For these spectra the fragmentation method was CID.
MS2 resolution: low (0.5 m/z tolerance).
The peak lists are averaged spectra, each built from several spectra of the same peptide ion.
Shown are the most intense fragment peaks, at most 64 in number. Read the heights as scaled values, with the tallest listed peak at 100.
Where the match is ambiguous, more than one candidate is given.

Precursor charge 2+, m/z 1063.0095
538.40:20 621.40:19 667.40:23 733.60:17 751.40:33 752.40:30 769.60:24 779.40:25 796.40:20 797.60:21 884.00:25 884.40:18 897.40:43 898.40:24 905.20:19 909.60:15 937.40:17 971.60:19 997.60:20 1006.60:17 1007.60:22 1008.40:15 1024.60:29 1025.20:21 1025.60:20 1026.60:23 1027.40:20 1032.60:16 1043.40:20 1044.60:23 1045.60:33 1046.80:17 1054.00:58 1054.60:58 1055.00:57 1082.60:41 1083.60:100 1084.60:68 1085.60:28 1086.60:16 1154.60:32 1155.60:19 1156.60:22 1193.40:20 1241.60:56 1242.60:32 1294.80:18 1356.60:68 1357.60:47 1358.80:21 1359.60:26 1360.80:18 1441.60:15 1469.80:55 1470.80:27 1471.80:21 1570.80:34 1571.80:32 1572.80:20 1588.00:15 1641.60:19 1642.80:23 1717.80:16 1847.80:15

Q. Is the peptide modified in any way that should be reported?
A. Negative.

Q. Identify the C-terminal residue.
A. Lysine, symbol K.

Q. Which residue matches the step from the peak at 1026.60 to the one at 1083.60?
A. A difference of 57.00 is observed; it matches glycine (G), residue mass 57.02.

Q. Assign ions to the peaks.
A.
ion	m/z
y5	667.40
y6	796.40
y7	897.40
y8	1026.60
y9	1083.60
y10	1154.60
y11	1241.60
y11^2+	621.40
y12	1356.60
y13	1469.80
y14	1570.80
y15	1641.60
b8	769.60
b9	884.40
b10	971.60
b16	1588.00
b18	1847.80
y6-17	779.40
b8-18	751.40
b11-18	1024.60
b12-17	1082.60
b15-17	1441.60
b17-17	1717.80
y4 or b6-17	538.40
p-18^2+	1054.00
y7 M+1	898.40
y9 M+1	1084.60
y10 M+1	1155.60
y11 M+1	1242.60
y12 M+1	1357.60
y13 M+1	1470.80
y14 M+1	1571.80

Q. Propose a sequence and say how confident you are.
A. NGQLAATIDSAGETEEFLMK 0.99

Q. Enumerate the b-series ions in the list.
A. b8, b9, b10, b16 and b18.

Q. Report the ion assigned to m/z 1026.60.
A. Identity of m/z 1026.60: y8 - the last 8 residues (ETEEFLMK), charge 1+.

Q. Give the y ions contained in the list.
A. y5, y6, y7, y8, y9, y10, y11, y12, y13, y14 and y15.

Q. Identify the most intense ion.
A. m/z 1083.60 represents y9, namely the last 9 residues (GETEEFLMK), charge 1+.